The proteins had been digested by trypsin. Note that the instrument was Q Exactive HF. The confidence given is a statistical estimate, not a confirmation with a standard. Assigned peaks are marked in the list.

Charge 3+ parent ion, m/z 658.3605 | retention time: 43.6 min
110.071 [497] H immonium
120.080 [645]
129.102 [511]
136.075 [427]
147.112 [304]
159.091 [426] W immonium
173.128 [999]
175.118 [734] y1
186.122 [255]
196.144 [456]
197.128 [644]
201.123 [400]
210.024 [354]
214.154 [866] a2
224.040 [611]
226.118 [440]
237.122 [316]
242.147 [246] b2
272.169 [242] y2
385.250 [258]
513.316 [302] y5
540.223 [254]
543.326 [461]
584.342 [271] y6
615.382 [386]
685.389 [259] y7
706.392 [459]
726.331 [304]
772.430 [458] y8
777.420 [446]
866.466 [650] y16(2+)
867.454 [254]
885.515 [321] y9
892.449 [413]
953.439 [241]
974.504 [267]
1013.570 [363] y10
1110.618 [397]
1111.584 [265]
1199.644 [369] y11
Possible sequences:
1. QLPQVAHWQLSTAGLAPR [confident]
PTMs: none
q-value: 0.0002
Precursor neutral mass: 1972.060 Da
Residues whose order the peaks leave open: Q1-L2, P3-H7, G14-A16